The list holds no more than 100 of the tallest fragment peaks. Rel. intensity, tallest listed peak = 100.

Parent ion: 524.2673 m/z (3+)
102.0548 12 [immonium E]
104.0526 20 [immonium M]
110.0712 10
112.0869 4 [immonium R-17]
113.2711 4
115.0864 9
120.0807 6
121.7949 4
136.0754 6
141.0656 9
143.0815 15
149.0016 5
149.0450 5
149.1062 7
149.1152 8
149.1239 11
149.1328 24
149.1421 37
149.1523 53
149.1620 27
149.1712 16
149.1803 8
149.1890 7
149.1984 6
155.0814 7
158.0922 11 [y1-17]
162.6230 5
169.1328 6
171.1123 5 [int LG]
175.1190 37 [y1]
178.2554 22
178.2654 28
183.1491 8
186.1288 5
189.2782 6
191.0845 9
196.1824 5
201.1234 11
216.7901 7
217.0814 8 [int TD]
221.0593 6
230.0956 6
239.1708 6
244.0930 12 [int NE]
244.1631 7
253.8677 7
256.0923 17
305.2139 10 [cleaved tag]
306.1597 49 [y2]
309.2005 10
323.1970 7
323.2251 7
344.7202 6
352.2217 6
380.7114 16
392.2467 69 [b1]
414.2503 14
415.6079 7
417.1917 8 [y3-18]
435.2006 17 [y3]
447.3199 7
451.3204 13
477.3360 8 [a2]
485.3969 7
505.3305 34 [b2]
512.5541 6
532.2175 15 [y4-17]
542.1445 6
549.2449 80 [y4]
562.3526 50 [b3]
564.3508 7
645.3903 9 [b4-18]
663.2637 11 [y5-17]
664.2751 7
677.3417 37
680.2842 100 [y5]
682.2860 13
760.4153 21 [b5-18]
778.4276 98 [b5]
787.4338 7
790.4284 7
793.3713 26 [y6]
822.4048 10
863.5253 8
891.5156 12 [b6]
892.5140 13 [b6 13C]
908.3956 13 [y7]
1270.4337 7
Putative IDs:
#1 (tmtpro)-SLGTDLMNEMR (very strong, 99%)
PTMs: a TMTpro tag on the N-terminus
Chemical formula: C58[13C]7H112N16[15N]2O22S2
Calculated monoisotopic mass: 1569.7816 Da
From protein: Integrin beta-1 (Itgb1, P09055)
Measured neutral mass: 1569.780 Da
Residues whose order the peaks leave open: none

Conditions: Biological source: Mus musculus. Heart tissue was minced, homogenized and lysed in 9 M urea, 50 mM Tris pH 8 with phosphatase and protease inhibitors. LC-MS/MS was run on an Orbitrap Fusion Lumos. Experimental condition: material: heart. The proteins had been digested by trypsin. The peptide ions were fragmented by HCD; the mass spectrometer was Orbitrap Fusion Lumos.